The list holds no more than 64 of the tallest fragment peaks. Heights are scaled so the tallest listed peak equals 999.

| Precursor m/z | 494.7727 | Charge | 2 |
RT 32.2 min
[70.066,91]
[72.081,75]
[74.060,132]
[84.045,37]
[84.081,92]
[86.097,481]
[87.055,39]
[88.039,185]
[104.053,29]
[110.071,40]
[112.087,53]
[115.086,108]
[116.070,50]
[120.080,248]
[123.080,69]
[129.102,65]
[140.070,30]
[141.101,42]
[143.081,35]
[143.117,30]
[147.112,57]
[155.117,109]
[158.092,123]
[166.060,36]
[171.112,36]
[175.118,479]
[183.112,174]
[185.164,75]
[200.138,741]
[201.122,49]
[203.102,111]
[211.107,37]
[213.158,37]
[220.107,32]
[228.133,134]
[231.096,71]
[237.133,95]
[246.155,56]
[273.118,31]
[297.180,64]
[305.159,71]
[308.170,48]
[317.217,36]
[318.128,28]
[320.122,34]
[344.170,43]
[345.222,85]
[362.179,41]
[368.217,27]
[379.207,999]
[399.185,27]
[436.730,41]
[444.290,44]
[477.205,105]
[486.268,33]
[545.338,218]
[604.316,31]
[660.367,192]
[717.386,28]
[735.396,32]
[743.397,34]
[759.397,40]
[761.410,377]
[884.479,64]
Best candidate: NLTDTVVAR
Conf.: 0.99
Precursor error: -4.1 ppm; Explained intensity: 53%; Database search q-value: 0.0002; Neutral mass: 987.531 Da; Residues whose order the peaks leave open: N1-L2
Peak identities:
mz,ion
175.118,y1 +R
246.155,y2 +A
345.222,y3 +V
444.290,y4 +V
545.338,y5 +T
660.367,y6 +D
761.410,y7 +T
228.133,b2 +NL
743.397,b7
158.092,y1-NH3
211.107,b2-NH3
87.055,a1
200.138,a2
143.117,int(VA-CO)
171.112,int(VA)
183.112,int(TV-H2O)
201.122,int(TV)
318.128,int(TDT)
72.081,imm V
74.060,imm T
86.097,imm L/I
88.039,imm D
112.087,imm R-NH3

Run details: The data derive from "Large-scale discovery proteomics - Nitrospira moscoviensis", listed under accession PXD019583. Sample source (organism): Nitrospira moscoviensis. Experimental condition: run type: fraction series; strain: M-1; genome: NZ_CP011801.1; material: cells; medium: NOB mineral salts medium with nitrite; setting: membrane bioreactor, steady state; extract: soluble protein fraction, high pH reversed-phase fractionated; fraction: high pH fraction 2. Peptides were generated by digestion with trypsin. Spectra were acquired on Q Exactive.